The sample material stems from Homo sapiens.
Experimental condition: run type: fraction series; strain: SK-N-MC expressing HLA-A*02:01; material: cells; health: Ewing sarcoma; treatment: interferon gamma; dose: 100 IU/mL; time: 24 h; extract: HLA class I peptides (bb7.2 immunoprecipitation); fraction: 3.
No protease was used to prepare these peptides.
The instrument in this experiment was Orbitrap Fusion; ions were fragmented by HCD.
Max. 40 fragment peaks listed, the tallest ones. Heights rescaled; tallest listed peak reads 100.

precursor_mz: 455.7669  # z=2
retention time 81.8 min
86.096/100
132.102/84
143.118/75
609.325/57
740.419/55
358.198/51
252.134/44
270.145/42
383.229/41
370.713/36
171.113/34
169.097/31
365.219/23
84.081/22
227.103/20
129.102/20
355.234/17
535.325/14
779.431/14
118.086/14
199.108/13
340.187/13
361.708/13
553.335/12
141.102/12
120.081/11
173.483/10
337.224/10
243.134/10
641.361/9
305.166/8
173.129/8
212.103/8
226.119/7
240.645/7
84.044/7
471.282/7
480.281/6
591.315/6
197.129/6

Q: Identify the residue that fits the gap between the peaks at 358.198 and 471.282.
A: Difference 113.084, in line with leucine or isoleucine (L/I) (residue mass 113.084).

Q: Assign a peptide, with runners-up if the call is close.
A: AVPATLPEL
Estimated confidence: firm

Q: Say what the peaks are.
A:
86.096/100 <imm(L/I)>
132.102/84 <y1>
143.118/75 <a2>
609.325/57 <int(PATLPE)>
740.419/55 <y7>
358.198/51 <y3>
252.134/44 <int(PAT-18)>
270.145/42 <int(PAT)>
383.229/41 <int(PATL)>
370.713/36 <n/a>
171.113/34 <b2>
169.097/31 <int(PA)>
365.219/23 <n/a>
84.081/22 <n/a>
227.103/20 <int(PE)>
129.102/20 <n/a>
355.234/17 <n/a>
535.325/14 <b6-18>
779.431/14 <b8>
118.086/14 <n/a>
199.108/13 <int(PE-28)>
340.187/13 <y3-18>
361.708/13 <n/a>
553.335/12 <b6>
141.102/12 <int(PA-28)>
120.081/11 <n/a>
173.483/10 <n/a>
337.224/10 <n/a>
243.134/10 <y2-18>
641.361/9 <n/a>
305.166/8 <n/a>
173.129/8 <n/a>
212.103/8 <n/a>
226.119/7 <n/a>
240.645/7 <n/a>
84.044/7 <imm(E-18)>
471.282/7 <y4>
480.281/6 <int(PATLP)>
591.315/6 <n/a>
197.129/6 <int(VP)>

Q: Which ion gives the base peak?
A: The signal at m/z 86.096 corresponds to imm(L/I), namely the immonium ion of leucine or isoleucine.

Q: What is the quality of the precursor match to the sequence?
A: Using the theoretical m/z of 455.7658, one obtains an error of +2.3 ppm.

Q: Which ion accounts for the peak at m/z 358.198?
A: The ion observed at m/z 358.198 is y3. It represents the last 3 residues (PEL), charge 1+.

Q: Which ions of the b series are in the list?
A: b2, b6 and b8.